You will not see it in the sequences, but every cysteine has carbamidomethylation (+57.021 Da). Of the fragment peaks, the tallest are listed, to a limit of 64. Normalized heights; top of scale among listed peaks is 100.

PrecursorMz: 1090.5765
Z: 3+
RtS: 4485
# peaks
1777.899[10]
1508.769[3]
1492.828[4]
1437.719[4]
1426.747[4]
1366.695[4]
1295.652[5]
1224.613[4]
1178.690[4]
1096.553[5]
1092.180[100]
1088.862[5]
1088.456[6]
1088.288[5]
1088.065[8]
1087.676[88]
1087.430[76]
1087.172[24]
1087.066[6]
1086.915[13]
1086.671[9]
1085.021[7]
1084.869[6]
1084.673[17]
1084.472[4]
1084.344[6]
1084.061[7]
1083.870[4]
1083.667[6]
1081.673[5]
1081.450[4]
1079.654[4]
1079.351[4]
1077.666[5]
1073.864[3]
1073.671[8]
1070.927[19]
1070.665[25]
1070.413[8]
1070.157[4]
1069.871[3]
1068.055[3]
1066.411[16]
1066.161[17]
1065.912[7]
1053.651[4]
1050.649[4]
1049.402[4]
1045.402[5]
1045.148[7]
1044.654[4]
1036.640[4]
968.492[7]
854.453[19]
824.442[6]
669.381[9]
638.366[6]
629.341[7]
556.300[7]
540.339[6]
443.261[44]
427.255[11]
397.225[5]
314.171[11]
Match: ALEILEPWLLQWPTAAAAAQQNPQWPAQK, probability 99%
PTMs: none
Chemical formula: C153H229N39O41
Theoretical neutral mass: 3268.7033 Da
Mass error: +1.3 ppm
Matched intensity: 23%
Backbone bonds with an ion: 16 of 28
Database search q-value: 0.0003
Protein match: Sll0072 protein (sll0072, Q55133)
Observed mass: 3268.708 Da
Residues the ladder does not order: A1-E3, P7-L10, Q11-W12, P13-A15, P23-Q24, P26-K29
Matched peaks:
- 443.261: y4
- 854.453: y7
- 427.255: b4
- 314.171: b3
- 1777.899: y17
- 669.381: b6
- 629.341: y5
- 968.492: y8
- 824.442: int. PWLLQW
- 540.339: b5
- 638.366: int. PWLLQ
- 397.225: int. PWL
- 1295.652: y11
- 1096.553: y9
- 1224.613: y10
- 1437.719: y13
- 1366.695: y12
- 1178.690: b10
- 1492.828: b12
- 1508.769: y14

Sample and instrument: Species sampled: Synechocystis sp. PCC 6803 substr. GT-I. Experimental condition: strain: PCC 6803 substrain GT-I; material: cells; medium: BG-11; setting: turbidostat photobioreactor, artificial day-night light regime, 7% CO2. The proteins underwent trypsin digestion. MS instrument: Q Exactive HF | fragmentation: HCD.